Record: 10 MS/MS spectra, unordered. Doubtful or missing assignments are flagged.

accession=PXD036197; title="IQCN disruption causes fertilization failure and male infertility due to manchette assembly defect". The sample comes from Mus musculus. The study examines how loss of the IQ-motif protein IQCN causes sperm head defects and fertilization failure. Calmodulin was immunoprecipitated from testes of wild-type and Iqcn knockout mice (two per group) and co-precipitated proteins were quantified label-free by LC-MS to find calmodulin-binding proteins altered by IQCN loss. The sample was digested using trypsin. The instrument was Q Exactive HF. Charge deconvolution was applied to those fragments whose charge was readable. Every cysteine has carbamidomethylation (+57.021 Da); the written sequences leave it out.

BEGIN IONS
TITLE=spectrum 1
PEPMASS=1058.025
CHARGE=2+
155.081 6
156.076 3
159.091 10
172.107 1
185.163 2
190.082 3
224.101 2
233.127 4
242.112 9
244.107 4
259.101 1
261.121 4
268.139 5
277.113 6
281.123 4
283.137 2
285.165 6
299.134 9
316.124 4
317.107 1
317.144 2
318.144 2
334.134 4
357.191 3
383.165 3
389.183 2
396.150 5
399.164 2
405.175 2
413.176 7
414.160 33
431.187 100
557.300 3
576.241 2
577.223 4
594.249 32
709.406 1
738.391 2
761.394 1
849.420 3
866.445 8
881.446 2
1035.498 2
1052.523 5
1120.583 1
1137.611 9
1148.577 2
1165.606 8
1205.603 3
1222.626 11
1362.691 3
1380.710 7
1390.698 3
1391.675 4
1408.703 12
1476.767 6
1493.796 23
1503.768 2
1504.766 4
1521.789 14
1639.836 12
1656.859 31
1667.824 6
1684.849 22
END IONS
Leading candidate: QRPGQGLEWIGWIYPGSGN, 99%
Bonds covered: 11 of 18
Ions assigned: 155.08 is int PG, 159.09 is imm W, 190.08 is y(2), 224.10 is int PGS-H2O, 233.13 is int YP-CO, 242.11 is int PGS, 244.11 is int GW, 259.10 is y(3)-H2O, 261.12 is int YP, 268.14 is b(2)-NH3, 277.11 is y(3), 283.14 is int PGQ, 285.17 is b(2), 299.13 is int PGSG, 316.12 is y(4)-H2O, 317.11 is y(4)-NH3, 318.14 is int YPG, 334.13 is y(4), 357.19 is int WIG, 405.18 is int YPGS, 413.18 is y(5)-H2O, 414.16 is y(5)-NH3, 431.19 is y(5), 576.24 is y(6)-H2O, 577.22 is y(6)-NH3, 594.25 is y(6), 761.39 is b(13)++, 849.42 is b(8)-NH3, 866.45 is b(8), 1035.50 is b(9)-NH3, 1052.52 is b(9), 1137.61 is a(10), 1148.58 is b(10)-NH3, 1165.61 is b(10), 1205.60 is b(11)-NH3, 1222.63 is b(11), 1380.71 is a(12), 1390.70 is b(12)-H2O, 1391.68 is b(12)-NH3, 1408.70 is b(12), 1493.80 is a(13), 1503.77 is b(13)-H2O, 1504.77 is b(13)-NH3, 1521.79 is b(13), 1656.86 is a(14), 1667.82 is b(14)-NH3, 1684.85 is b(14)

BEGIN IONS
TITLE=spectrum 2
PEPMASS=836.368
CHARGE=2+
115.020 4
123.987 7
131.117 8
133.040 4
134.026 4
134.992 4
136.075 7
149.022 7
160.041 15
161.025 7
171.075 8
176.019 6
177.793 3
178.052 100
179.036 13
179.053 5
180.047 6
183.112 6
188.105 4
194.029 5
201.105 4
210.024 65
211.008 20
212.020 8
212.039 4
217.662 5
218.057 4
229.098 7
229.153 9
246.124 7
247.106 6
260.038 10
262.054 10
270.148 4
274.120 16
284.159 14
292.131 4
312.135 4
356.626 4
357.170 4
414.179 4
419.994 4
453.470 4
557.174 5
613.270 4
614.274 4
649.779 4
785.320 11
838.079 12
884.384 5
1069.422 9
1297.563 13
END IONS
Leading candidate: ICTPMGQVGDSCHPL, 90%
Bonds covered: 6 of 14 | Protein: Prokineticin-2 (Prok2, Q9QXU7)
Ions assigned: 133.04 is imm C(cam), 229.15 is y(2), 246.12 is a(2), 274.12 is b(2), 613.27 is y(5), 785.32 is y(7), 884.38 is y(8), 1297.56 is y(12)

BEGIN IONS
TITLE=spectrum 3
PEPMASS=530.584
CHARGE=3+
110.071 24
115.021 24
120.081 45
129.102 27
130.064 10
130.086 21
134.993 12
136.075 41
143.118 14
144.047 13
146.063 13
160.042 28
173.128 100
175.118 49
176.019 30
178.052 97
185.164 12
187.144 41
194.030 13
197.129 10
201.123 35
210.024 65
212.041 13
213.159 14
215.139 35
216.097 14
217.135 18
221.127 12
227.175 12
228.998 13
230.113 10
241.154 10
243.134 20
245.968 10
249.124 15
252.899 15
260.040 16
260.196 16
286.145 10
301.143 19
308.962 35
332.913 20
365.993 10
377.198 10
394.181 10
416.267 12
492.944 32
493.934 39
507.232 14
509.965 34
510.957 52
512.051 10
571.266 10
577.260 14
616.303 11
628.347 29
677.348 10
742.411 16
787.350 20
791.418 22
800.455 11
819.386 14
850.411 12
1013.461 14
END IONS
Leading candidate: ITFTNPEHASDAMR, 55%
Ions assigned: 110.07 is imm H, 120.08 is imm F, 175.12 is y(1), 187.14 is a(2), 197.13 is b(2)-H2O, 215.14 is b(2), 377.20 is y(3), 394.18 is y(7)++, 507.23 is y(9)++, 787.35 is y(7), 1013.46 is y(9)

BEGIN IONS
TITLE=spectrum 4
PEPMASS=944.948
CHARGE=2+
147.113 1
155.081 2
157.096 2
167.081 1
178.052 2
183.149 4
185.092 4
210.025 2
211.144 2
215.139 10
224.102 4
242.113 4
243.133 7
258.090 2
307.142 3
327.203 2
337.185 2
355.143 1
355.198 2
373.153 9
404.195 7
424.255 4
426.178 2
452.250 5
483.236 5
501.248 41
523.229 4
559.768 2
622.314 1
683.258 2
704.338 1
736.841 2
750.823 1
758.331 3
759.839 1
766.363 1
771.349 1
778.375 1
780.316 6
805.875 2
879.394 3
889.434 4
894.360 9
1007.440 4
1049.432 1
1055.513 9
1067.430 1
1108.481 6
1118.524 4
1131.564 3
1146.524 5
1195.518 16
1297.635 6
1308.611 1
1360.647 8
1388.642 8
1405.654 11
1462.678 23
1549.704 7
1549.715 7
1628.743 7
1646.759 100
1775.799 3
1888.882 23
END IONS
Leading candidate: no peptide assigned

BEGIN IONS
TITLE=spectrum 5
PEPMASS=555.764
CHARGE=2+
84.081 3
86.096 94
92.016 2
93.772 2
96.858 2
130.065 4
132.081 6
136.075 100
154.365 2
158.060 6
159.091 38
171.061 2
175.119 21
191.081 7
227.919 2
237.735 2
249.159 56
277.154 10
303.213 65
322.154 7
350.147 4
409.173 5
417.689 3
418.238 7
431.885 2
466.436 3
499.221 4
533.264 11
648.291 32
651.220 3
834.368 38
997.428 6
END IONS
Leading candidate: IYWDDDKR, 99%
Bonds covered: 7 of 7 | Protein: Immunoglobulin heavy variable V8-12 (Ighv8-12, A0A0G2JDE1)
Ions assigned: 84.08 is imm K-NH3, 86.10 is imm L/I, 136.08 is imm Y, 159.09 is imm W, 175.12 is y(1), 249.16 is a(2), 277.15 is b(2), 303.21 is y(2), 322.15 is int YW-CO, 350.15 is int YW, 409.17 is y(6)-NH3++, 417.69 is y(6)++, 418.24 is y(3), 499.22 is y(7)++, 533.26 is y(4), 648.29 is y(5), 834.37 is y(6), 997.43 is y(7)

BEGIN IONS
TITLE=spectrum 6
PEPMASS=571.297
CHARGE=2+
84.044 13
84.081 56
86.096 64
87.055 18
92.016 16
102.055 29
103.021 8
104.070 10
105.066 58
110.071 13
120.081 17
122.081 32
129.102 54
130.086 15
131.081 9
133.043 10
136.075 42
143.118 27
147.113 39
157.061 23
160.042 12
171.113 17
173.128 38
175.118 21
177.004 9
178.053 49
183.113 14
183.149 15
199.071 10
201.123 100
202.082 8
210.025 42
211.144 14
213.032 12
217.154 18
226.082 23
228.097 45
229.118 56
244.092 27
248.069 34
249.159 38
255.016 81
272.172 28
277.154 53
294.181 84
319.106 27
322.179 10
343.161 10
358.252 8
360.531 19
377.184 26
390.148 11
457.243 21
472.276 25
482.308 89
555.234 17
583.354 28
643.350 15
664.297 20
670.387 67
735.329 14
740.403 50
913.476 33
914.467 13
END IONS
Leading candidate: VENESTPLPR, 99%
Bonds covered: 7 of 9 | Protein: Inactive serine/threonine-protein kinase TEX14 (Tex14, Q7M6U3)
Ions assigned: 84.04 is imm E-H2O, 86.10 is imm L/I, 87.06 is imm N, 102.06 is imm E, 175.12 is y(1), 201.12 is a(2), 229.12 is b(2), 272.17 is y(2), 343.16 is b(3), 457.24 is y(8)++, 482.31 is y(4), 583.35 is y(5), 670.39 is y(6), 913.48 is y(8)

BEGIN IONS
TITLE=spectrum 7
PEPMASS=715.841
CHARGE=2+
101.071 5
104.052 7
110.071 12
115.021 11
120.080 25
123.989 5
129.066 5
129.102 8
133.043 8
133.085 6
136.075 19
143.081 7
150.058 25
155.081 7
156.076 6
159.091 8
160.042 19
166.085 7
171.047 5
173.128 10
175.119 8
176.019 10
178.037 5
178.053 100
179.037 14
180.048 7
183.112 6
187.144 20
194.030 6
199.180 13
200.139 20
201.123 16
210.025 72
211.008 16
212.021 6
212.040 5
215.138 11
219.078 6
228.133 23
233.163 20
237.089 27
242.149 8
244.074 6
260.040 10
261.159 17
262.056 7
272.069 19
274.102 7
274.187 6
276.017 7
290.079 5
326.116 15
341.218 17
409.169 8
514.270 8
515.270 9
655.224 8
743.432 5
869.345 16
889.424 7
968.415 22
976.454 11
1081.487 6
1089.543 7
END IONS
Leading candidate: TINCHQDVILSM, 80%
Ions assigned: 101.07 is imm Q, 104.05 is imm M, 110.07 is imm H, 133.04 is imm C(cam), 150.06 is y(1), 187.14 is a(2), 215.14 is b(2), 219.08 is y(2)-H2O, 237.09 is y(2), 869.35 is b(7), 968.42 is b(8), 1081.49 is b(9)

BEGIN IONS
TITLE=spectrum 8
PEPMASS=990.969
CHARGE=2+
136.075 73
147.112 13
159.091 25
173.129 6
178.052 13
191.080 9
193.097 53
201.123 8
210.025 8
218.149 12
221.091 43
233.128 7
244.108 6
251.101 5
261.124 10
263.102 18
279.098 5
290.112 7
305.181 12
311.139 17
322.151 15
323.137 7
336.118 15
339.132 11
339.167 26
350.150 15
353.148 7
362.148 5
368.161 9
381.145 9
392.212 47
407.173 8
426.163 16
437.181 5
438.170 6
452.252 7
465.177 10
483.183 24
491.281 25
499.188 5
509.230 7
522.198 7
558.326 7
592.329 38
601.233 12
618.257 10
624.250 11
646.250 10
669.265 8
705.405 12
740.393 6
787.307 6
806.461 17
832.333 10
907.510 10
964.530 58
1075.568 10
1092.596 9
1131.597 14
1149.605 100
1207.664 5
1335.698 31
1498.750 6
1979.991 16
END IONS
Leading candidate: DYFGYWGQGTTITVSSAK, 75%
Ions assigned: 136.08 is imm Y, 147.11 is y(1), 159.09 is imm W, 193.10 is int GY-CO, 201.12 is y(2)-NH3, 218.15 is y(2), 221.09 is int GY, 244.11 is int WG, 251.10 is a(2), 279.10 is b(2), 305.18 is y(3), 311.14 is int YF, 350.15 is int YW, 368.16 is int YFG, 392.21 is y(4), 407.17 is int GYW, 426.16 is b(3), 465.18 is b(4)-H2O, 483.18 is b(4), 491.28 is y(5), 592.33 is y(6), 618.26 is a(5), 646.25 is b(5), 705.41 is y(7), 806.46 is y(8), 832.33 is b(6), 907.51 is y(9), 964.53 is y(10), 1075.57 is y(11)-NH3, 1092.60 is y(11), 1131.60 is y(12)-H2O, 1149.61 is y(12), 1335.70 is y(13), 1498.75 is y(14)

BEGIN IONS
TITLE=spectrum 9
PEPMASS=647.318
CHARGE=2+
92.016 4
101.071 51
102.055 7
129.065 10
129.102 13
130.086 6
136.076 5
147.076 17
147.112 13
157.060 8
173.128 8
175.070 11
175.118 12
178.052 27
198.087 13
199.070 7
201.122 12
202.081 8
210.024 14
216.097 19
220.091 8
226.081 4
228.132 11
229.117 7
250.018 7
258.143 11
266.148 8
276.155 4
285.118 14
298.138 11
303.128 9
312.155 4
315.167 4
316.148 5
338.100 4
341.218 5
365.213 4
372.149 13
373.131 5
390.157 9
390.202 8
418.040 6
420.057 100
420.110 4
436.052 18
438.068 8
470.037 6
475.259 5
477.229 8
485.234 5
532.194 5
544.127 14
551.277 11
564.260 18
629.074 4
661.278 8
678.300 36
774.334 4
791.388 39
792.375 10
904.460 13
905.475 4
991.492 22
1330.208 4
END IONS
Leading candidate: SSQSLLNSSNQ[Deamidated]K, 98%
Bonds covered: 10 of 11
Ions assigned: 101.07 is imm Q, 129.10 is y(1)-H2O, 130.09 is y(1)-NH3, 147.08 is a(2), 147.11 is y(1), 157.06 is b(2)-H2O, 175.07 is b(2), 258.14 is y(2)-H2O, 276.16 is y(2), 285.12 is b(3)-H2O, 303.13 is b(3), 315.17 is int LNS, 341.22 is int LLN, 372.15 is b(4)-H2O, 373.13 is b(4)-NH3, 390.16 is b(4), 390.20 is y(3), 477.23 is y(4), 485.23 is b(5)-H2O, 551.28 is y(10)-H2O++, 564.26 is y(5), 661.28 is y(6)-NH3, 678.30 is y(6), 791.39 is y(7), 904.46 is y(8), 991.49 is y(9)

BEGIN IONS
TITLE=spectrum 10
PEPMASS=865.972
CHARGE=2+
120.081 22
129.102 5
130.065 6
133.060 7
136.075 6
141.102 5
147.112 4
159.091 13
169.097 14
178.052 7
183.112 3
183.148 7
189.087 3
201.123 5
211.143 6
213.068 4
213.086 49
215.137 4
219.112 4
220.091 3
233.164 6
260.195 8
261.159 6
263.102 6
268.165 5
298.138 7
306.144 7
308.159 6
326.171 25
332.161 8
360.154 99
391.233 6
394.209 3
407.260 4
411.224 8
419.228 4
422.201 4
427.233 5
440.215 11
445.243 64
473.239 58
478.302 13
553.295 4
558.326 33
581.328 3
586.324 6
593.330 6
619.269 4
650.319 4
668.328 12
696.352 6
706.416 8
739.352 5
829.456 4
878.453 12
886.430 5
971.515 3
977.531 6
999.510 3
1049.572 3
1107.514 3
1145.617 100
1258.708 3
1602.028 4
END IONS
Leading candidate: IPDFIPAVGDIDAFLK, 99%
Bonds covered: 12 of 15 | Protein: Intraflagellar transport protein 46 homolog (Ift46, Q9DB07)
Ions assigned: 120.08 is imm F, 129.10 is y(1)-H2O, 147.11 is y(1), 183.15 is a(2), 211.14 is b(2), 260.20 is y(2), 268.17 is int PAV, 308.16 is b(3)-H2O, 326.17 is b(3), 360.15 is int PDF, 407.26 is y(3), 440.22 is int PAVGD, 445.24 is a(4), 473.24 is b(4), 478.30 is y(4), 553.30 is int PAVGDI, 558.33 is a(5), 586.32 is b(5), 593.33 is y(5), 706.42 is y(6), 878.45 is y(8), 977.53 is y(9), 1145.62 is y(11), 1258.71 is y(12)